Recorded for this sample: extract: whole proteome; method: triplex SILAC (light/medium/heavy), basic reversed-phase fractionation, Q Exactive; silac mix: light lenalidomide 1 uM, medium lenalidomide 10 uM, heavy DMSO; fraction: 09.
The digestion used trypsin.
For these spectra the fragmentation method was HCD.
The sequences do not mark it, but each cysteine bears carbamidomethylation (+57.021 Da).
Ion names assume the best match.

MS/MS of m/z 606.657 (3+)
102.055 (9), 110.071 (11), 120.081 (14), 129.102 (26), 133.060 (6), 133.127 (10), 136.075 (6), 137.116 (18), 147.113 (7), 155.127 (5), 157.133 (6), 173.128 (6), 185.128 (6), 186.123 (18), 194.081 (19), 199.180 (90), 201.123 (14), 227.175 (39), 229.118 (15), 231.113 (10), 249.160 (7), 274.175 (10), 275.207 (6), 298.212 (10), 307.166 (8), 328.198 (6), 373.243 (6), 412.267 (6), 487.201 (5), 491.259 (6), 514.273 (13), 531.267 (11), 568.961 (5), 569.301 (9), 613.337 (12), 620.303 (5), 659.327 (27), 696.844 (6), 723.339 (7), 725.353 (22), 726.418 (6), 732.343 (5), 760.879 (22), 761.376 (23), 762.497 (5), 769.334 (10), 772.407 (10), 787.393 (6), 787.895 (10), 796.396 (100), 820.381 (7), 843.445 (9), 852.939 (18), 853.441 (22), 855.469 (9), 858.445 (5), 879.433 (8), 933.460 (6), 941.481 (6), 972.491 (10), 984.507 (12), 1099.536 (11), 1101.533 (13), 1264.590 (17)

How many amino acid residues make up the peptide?
The peptide is 16 residues long.

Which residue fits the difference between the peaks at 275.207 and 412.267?
The separation is 137.060, consistent with histidine (H) at residue mass 137.059.

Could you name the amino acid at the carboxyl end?
K (lysine).

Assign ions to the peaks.
- y1, 147.113
- y2, 275.207
- y3, 412.267
- y5, 659.327
- y6, 772.407
- y7, 843.445
- y8, 972.491
- y9, 1101.533
- y10, 1264.590
- y11^2, 696.844
- y12^2, 725.353
- y13^2, 760.879
- y14^2, 796.396
- y14^3, 531.267
- y15^2, 852.939
- y15^3, 568.961
- b2, 227.175
- b3, 298.212
- y1-H2O, 129.102
- y14-H2O^2, 787.393
- a2, 199.180
- internal LA-CO, 157.133
- internal IS-CO, 173.128
- internal LA, 185.128
- internal GK, 186.123
- internal IS, 201.123
- internal AAGK, 328.198
- immonium E, 102.055
- immonium H, 110.071
- immonium Y, 136.075
- y15^3 13C, 569.301
- y13^2 13C, 761.376
- y14-H2O^2 13C, 787.895
- y15^2 13C, 853.441

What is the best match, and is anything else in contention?
LLAAGKYEEAISCHKK
Confidence in the match: firm